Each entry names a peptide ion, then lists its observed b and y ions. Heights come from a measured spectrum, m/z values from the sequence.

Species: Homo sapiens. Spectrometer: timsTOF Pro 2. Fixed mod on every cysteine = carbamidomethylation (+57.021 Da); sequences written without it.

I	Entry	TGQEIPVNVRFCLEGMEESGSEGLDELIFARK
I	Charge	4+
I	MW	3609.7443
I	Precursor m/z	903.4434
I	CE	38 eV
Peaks
287.135 | 70 b3
303.214 | 67 y2
416.178 | 100 b4
496.282 | 13 y8²⁺
521.319 | 56 y4
529.262 | 56 b5
581.335 | 62 y10²⁺
634.404 | 62 y5
701.351 | 66 b12²⁺
717.883 | 77 y13²⁺
825.920 | 15 y15²⁺
839.426 | 67 b8
890.442 | 62 y16²⁺
938.494 | 40 b9
984.473 | 66 y18²⁺
991.557 | 28 y8
1048.994 | 73 y19²⁺
1094.595 | 59 b10
1161.663 | 45 y10
1434.759 | 23 y13
END

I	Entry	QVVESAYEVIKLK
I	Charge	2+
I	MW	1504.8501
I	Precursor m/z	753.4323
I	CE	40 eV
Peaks
228.134 | 34 b2
260.197 | 47 y2
327.203 | 31 b3
388.292 | 100 y3
456.245 | 23 b4
501.376 | 48 y4
543.277 | 20 b5
600.444 | 48 y5
614.314 | 12 b6
729.487 | 19 y6
777.378 | 41 b7
892.550 | 43 y7
906.420 | 14 b8
963.587 | 52 y8
1005.489 | 19 b9
1050.619 | 80 y9
1118.573 | 14 b10
1179.662 | 36 y10
1246.668 | 15 b11
1278.730 | 38 y11
1359.752 | 9 b12
1377.799 | 19 y12
END

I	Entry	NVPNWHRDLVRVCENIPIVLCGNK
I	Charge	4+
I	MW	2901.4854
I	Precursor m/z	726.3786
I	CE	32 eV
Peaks
214.119 | 14 b2
261.156 | 12 y2
318.177 | 17 y3
450.752 | 80 y8²⁺
478.208 | 25 y4
507.294 | 19 y9²⁺
591.292 | 39 y5
611.294 | 7 b5
690.360 | 26 y6
694.371 | 9 b11²⁺
748.353 | 14 b6
758.387 | 14 y13²⁺
803.444 | 23 y7
885.971 | 20 y15²⁺
888.442 | 11 b14²⁺
900.497 | 100 y8
942.513 | 12 y16²⁺
945.463 | 50 b15²⁺
1000.027 | 10 y17²⁺
1002.005 | 56 b16²⁺
1013.581 | 6 y9
1019.481 | 7 b8
1050.531 | 9 b17²⁺
1107.073 | 13 b18²⁺
1127.624 | 11 y10
1156.608 | 12 b19²⁺
1293.165 | 13 b21²⁺
END

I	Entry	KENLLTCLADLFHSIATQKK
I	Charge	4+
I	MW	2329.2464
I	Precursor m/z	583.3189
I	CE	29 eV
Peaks
372.188 | 57 b3
586.843 | 86 y10²⁺
679.875 | 68 y12²⁺
699.404 | 45 b6
736.417 | 100 y13²⁺
775.467 | 42 y7
816.432 | 69 y14²⁺
1172.679 | 53 y10
END

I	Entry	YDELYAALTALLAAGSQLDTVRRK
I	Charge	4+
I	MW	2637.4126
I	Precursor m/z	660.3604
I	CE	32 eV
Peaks
279.098 | 20 b2
330.219 | 44 y5²⁺
408.140 | 36 b3
508.304 | 36 y8²⁺
521.224 | 33 b4
551.820 | 36 y9²⁺
580.331 | 50 y10²⁺
615.849 | 42 y11²⁺
651.368 | 34 y12²⁺
659.431 | 26 y5
707.910 | 100 y13²⁺
755.325 | 28 b6
764.452 | 46 y14²⁺
799.970 | 49 y15²⁺
826.362 | 25 b7
850.494 | 46 y16²⁺
939.446 | 15 b8
942.555 | 31 y18²⁺
1059.605 | 40 y20²⁺
1111.531 | 21 b10
1224.615 | 26 b11
END

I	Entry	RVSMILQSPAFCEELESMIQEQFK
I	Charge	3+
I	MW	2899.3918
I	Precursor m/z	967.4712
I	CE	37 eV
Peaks
294.181 | 60 y2
422.240 | 32 y3
474.249 | 28 b4
542.303 | 50 b10²⁺
551.282 | 78 y4
587.333 | 41 b5
626.816 | 25 y10²⁺
679.341 | 44 y5
695.852 | 25 b12²⁺
700.417 | 36 b6
755.858 | 48 y12²⁺
760.373 | 53 b13²⁺
792.425 | 100 y6
824.895 | 12 b14²⁺
828.476 | 57 b7
835.874 | 27 y13²⁺
881.437 | 54 b15²⁺
909.408 | 44 y14²⁺
915.508 | 42 b8
923.466 | 25 y7
945.958 | 60 b16²⁺
989.474 | 55 b17²⁺
993.453 | 32 y16²⁺
1010.498 | 51 y8
1012.561 | 11 b9
1036.969 | 42 y17²⁺
1054.994 | 62 b18²⁺
1083.598 | 22 b10
1111.536 | 34 b19²⁺
1139.540 | 34 y9
1175.566 | 11 b20²⁺
1230.666 | 31 b11
1240.087 | 44 b21²⁺
1252.624 | 46 y10
1304.116 | 20 b22²⁺
1377.650 | 39 b23²⁺
1390.697 | 21 b12
1510.709 | 35 y12
1519.740 | 5 b13
1670.740 | 19 y13
END

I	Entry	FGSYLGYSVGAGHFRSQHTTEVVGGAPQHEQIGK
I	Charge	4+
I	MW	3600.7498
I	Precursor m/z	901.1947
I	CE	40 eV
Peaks
455.193 | 56 b4
468.749 | 66 y8²⁺
561.289 | 91 y11²⁺
568.277 | 28 b5
574.320 | 41 y5
610.823 | 85 y12²⁺
625.298 | 38 b6
711.378 | 46 y6
788.361 | 17 b7
936.490 | 70 y8
958.485 | 51 y18²⁺
976.464 | 22 b18²⁺
1002.001 | 75 y19²⁺
1007.527 | 46 y9
1031.483 | 39 b10
1121.570 | 50 y11
1153.585 | 100 y21²⁺
1191.567 | 67 b22²⁺
END

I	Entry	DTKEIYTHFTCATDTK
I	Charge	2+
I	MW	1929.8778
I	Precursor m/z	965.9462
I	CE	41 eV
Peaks
248.160 | 100 y2
363.187 | 69 y3
474.219 | 75 b4
535.272 | 36 y5
587.304 | 62 b5
750.367 | 38 b6
796.351 | 47 y7
851.415 | 58 b7
1080.478 | 53 y9
1457.673 | 50 y12
1683.732 | 16 b14
END

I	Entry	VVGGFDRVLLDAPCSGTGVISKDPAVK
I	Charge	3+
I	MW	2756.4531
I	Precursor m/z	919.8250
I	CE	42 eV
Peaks
317.218 | 44 y3
414.271 | 93 y4
472.272 | 34 b9²⁺
557.827 | 19 y11²⁺
586.327 | 59 b11²⁺
586.338 | 43 y12²⁺
621.846 | 47 b12²⁺
629.854 | 36 y13²⁺
657.393 | 9 y6
670.372 | 85 b13²⁺
744.425 | 34 y7
758.395 | 100 y15²⁺
793.914 | 10 y16²⁺
822.414 | 42 b16²⁺
830.452 | 32 b8
857.509 | 40 y8
943.536 | 24 b9
950.983 | 13 b19²⁺
956.578 | 33 y9
964.512 | 47 y19²⁺
1013.599 | 18 y10
1092.096 | 25 y21²⁺
1171.647 | 49 b11
1172.602 | 52 b23²⁺
1242.684 | 44 b12
1251.655 | 25 y24²⁺
1258.700 | 28 y13
1306.181 | 50 b26²⁺
1418.731 | 19 y14
1499.767 | 15 b14
1515.784 | 25 y15
END

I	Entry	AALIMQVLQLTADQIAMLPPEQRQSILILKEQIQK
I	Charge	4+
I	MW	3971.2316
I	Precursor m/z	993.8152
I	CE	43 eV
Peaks
256.166 | 25 b3
275.171 | 12 y2
369.250 | 73 b4
500.290 | 37 b5
500.314 | 62 y8²⁺
628.349 | 56 b6
656.914 | 46 y11²⁺
727.417 | 77 b7
840.501 | 15 b8
886.536 | 73 y7
968.560 | 38 b9
1024.597 | 74 y17²⁺
1081.139 | 43 y18²⁺
1081.644 | 43 b10
1146.659 | 53 y19²⁺
1182.178 | 62 y20²⁺
1182.692 | 41 b11
1302.749 | 100 y22²⁺
1360.262 | 15 y23²⁺
1368.755 | 20 b13
1395.781 | 28 y24²⁺
1566.876 | 23 y27²⁺
END

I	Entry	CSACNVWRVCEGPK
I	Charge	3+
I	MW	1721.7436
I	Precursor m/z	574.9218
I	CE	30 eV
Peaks
248.070 | 34 b2
301.187 | 49 y3
319.107 | 49 b3
423.219 | 38 y7²⁺
430.230 | 29 y4
516.258 | 33 y8²⁺
565.792 | 59 y9²⁺
567.253 | 46 b9²⁺
590.260 | 44 y5
593.181 | 19 b5
622.814 | 100 y10²⁺
689.329 | 21 y6
702.829 | 86 y11²⁺
738.348 | 85 y12²⁺
781.864 | 71 y13²⁺
845.430 | 15 y7
1031.509 | 21 y8
1130.578 | 15 y9
1133.498 | 22 b9
1244.620 | 42 y10
1422.571 | 8 b11
END

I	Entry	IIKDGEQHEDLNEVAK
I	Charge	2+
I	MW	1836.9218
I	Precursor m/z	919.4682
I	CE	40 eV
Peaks
470.297 | 81 b4
560.304 | 43 y5
656.361 | 62 b6
917.457 | 43 y8
921.479 | 87 b8
1050.521 | 75 b9
1165.548 | 53 b10
1182.575 | 100 y10
1278.632 | 76 b11
1368.639 | 48 y12
END

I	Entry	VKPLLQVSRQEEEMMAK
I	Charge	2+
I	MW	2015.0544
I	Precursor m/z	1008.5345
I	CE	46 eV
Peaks
609.273 | 100 y5
738.316 | 81 y6
778.519 | 75 b7
865.551 | 69 b8
1021.652 | 58 b9
1407.795 | 70 b12
1578.761 | 11 y13
END

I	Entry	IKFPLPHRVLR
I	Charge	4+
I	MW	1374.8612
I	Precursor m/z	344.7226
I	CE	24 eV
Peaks
288.203 | 38 y2
387.271 | 14 y3
389.246 | 100 y6²⁺
389.255 | 48 b3
445.788 | 37 y7²⁺
486.307 | 60 b4
494.314 | 47 y8²⁺
543.373 | 26 y4
567.848 | 28 y9²⁺
680.431 | 28 y5
END